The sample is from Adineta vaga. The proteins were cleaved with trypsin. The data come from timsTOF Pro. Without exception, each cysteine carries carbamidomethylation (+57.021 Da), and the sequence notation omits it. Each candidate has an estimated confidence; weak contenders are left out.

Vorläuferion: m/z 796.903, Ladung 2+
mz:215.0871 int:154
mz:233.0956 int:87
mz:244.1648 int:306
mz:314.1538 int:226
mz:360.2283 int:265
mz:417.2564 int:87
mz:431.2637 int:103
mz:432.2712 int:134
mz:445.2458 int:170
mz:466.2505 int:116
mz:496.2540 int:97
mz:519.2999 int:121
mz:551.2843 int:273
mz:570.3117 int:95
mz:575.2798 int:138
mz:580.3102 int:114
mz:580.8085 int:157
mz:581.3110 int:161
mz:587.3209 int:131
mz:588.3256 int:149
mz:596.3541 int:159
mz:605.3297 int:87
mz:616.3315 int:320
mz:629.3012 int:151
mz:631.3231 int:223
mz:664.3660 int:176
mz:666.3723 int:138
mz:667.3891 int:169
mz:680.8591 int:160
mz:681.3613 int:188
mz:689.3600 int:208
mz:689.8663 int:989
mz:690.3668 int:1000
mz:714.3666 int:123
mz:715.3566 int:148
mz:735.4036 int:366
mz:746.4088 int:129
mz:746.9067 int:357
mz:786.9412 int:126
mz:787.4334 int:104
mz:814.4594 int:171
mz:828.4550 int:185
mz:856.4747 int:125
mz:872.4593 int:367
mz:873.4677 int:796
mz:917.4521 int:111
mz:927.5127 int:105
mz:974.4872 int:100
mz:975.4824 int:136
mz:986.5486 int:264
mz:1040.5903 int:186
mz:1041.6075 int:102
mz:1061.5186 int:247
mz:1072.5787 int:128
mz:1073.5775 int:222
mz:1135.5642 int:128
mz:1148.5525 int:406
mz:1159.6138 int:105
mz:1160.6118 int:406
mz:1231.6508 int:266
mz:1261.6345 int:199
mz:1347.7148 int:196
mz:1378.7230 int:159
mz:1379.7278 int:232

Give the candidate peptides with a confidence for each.
* MTVLSSCFAQLAHK - 99%

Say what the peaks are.
b2-18 215.0871 | b2 233.0956 | b3-18 314.1538 | a4 417.2564 | b4 445.2458 | y5 596.3541 | y11^2 631.3231 | y6 667.3891 | y12^2 680.8591 | y12^2+i 681.3613 | y7 814.4594 | y8 974.4872 | y9 1061.5186 | y10 1148.5525 | y11 1261.6345

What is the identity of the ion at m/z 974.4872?
The identity of the m/z 974.4872 peak is y8: the last 8 residues (CFAQLAHK), charge 1+.

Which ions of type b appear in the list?
b2 and b4.

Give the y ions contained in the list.
y5, y6, y7, y8, y9, y10, y11 and y12.